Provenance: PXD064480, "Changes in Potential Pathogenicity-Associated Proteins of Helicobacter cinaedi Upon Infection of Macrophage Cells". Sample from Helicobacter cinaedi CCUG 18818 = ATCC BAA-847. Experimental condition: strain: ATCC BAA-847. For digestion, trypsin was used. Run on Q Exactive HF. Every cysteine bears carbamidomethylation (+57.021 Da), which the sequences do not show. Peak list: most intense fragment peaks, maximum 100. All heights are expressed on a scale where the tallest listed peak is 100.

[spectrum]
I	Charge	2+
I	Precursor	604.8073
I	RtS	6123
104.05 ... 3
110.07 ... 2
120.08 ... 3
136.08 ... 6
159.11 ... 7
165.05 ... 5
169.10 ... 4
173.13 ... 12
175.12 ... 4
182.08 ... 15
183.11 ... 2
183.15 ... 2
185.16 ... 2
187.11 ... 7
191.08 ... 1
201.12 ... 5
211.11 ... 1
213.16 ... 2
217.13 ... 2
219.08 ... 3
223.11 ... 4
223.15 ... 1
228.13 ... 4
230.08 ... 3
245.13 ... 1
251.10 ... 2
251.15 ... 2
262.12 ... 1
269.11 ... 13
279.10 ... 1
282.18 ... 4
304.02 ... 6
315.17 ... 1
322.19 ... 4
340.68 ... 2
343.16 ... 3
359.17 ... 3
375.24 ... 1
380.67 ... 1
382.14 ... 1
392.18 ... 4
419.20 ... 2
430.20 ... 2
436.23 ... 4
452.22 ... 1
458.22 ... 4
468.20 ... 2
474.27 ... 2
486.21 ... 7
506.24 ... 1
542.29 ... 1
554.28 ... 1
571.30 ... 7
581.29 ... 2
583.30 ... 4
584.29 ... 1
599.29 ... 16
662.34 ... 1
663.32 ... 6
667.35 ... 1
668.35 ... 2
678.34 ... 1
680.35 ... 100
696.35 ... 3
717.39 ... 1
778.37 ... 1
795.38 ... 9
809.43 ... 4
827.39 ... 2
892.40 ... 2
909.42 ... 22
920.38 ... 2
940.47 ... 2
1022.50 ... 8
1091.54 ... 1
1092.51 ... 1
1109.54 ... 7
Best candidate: VSINDPFNFR
Confidence in the match: almost certain, 99%
Modified residues: none | Chemical formula: C55H81N15O16 | Monoisotopic mass: 1207.5986 Da | Bonds covered: 9 of 9 | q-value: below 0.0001 | Residues the ladder does not order: none
Assignments: 175.12 y1, 322.19 y2, 436.23 y3, 583.30 y4, 680.35 y5, 340.68 y5++, 795.38 y6, 909.42 y7, 1022.50 y8, 1109.54 y9, 187.11 b2, 419.20 y3-NH3, 663.32 y5-NH3, 892.40 y7-NH3, 1091.54 y9-H2O, 1092.51 y9-NH3, 169.10 b2-H2O, 282.18 b3-H2O, 159.11 a2, 173.13 internal SI-CO, 183.11 internal SI-H2O, 201.12 internal SI, 217.13 internal PF-CO, 228.13 internal IN, 230.08 internal ND, 245.13 internal PF, 262.12 internal FN, 315.17 internal SIN, 343.16 internal IND, 359.17 internal PFN, 430.20 internal SIND, 120.08 imm. F